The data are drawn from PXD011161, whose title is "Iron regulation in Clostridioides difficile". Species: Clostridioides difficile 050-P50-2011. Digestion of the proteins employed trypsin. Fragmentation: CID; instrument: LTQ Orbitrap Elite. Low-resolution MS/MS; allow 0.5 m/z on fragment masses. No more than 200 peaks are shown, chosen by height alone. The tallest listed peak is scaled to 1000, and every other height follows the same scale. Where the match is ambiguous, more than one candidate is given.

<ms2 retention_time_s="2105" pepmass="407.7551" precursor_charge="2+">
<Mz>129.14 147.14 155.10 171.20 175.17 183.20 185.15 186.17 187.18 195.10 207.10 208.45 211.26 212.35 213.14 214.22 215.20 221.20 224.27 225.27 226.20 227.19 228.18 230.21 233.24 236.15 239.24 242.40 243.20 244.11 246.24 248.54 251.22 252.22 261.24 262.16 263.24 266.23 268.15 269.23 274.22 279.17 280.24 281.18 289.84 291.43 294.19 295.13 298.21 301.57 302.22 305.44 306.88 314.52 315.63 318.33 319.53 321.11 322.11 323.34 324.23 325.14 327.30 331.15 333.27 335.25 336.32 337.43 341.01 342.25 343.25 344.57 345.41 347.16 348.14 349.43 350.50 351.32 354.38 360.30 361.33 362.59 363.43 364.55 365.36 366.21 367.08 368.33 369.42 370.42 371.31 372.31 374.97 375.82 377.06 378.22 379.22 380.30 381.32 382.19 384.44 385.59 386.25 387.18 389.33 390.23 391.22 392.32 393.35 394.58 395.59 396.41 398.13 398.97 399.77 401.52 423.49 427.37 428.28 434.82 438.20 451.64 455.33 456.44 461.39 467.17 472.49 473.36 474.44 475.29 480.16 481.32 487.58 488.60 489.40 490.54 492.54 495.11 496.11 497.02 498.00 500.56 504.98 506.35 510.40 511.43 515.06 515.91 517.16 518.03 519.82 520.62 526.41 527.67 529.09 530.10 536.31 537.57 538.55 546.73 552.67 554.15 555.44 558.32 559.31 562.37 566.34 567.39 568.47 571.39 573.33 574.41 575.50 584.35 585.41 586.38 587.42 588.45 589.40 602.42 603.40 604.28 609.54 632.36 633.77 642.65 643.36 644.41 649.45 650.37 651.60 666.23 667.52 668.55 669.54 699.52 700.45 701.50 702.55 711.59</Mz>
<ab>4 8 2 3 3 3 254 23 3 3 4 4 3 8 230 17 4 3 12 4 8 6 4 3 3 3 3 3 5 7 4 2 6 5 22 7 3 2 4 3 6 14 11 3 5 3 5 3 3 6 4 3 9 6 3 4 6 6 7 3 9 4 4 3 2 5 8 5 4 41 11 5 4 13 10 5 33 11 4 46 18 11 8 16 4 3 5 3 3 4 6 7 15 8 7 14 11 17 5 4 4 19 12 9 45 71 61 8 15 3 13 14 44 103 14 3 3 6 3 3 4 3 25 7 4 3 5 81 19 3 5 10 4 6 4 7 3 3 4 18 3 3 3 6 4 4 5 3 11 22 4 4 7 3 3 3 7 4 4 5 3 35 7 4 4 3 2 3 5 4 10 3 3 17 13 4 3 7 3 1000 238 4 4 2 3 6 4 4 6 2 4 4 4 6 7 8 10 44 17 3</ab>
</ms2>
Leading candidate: LVELVNK - 99%
Elemental formula: C37H67N9O11 | Calculated monoisotopic mass: 813.4960 Da | Error: -0.4 ppm | Bond coverage: 5 of 6 | Measured neutral mass: 813.496 Da | Stretches of unproven order: N6-K7
Assigned peaks: a2 185.15 | b2 213.14 | y2 261.24 | y3 360.30 | prec-H2O++ 398.97 | b4 455.33 | b4 iso1 456.44 | y4 473.36 | y4 iso1 474.44 | y5 602.42 | y5 iso1 603.40 | y6 701.50 | y6 iso1 702.55